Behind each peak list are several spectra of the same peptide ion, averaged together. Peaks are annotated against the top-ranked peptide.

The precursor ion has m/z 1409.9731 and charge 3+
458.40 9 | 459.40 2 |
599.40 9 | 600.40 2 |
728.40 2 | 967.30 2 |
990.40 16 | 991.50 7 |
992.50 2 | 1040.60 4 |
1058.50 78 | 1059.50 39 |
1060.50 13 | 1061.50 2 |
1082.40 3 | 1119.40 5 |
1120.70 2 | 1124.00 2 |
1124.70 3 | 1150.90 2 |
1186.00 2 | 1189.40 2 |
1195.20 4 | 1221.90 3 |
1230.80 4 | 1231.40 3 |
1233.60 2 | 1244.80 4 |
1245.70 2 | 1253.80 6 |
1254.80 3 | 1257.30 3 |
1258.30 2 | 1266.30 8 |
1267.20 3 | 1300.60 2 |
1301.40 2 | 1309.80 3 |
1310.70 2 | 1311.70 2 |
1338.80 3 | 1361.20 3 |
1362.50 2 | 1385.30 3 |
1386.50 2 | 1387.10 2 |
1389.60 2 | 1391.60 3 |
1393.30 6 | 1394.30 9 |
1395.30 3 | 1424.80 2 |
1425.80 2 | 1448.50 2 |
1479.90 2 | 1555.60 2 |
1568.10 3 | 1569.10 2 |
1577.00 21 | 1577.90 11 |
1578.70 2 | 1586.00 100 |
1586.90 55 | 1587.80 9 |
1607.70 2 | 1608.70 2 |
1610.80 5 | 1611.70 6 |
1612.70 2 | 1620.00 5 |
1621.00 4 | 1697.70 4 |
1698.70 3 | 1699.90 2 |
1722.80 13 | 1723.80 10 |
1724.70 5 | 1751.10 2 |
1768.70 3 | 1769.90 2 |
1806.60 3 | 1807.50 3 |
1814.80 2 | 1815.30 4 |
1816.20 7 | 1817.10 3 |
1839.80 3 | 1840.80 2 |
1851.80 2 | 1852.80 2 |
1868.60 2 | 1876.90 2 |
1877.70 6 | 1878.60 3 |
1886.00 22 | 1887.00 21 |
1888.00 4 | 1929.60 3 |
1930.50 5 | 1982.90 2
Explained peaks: {"458.40": "y4", "1058.50": "y9", "1424.80": "y13", "1610.80": "y15 +GE", "1697.70": "y16 +S", "1768.70": "y17 +A", "1839.80": "y18 +A", "1620.00": "y30(2+)", "1815.30": "y33(2+) +EFD", "1929.60": "y35(2+) +ID", "599.40": "b5", "728.40": "b6 +E", "990.40": "b8 +FD", "1119.40": "b9 +E", "1233.60": "b10 +N", "1607.70": "b13 +KFV", "1722.80": "b14 +D", "1851.80": "b15 +E", "1195.20": "b20(2+)", "1230.80": "b21(2+) +A", "1266.30": "b22(2+) +A", "1586.00": "b29(2+)", "1886.00": "b34(2+)", "1040.60": "y9-18", "1577.00": "b29-18(2+)", "459.40": "y4 isotope", "600.40": "b5 isotope", "1059.50": "y9 isotope", "1425.80": "y13 isotope", "1608.70": "b13 isotope", "1698.70": "y16 isotope", "1723.80": "b14 isotope", "1840.80": "y18 isotope", "1852.80": "b15 isotope"}
Match: RVDIDEFDENKFVDEHEEAAAASGEPGPDPC(+57.02)EVDGLLR
Reliability: 0.99
Elemental formula: C179H271N49O68S
Matched intensity: 57%
Protein match: Actin-related protein 2/3 complex subunit 5-like protein (Arpc5l, A1L108)
Protein positions: 12-49
Order not shown by the fragments: R1-D3, I4-D5, F7-D8, K11-V13, H16-A20, G24-E25, P26-D29, P30-D34, G35-R38

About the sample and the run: The biological source of the sample is Rattus norvegicus. Which fragmentation method? CID. Fragments were measured at unit resolution, so match them within 0.5 m/z.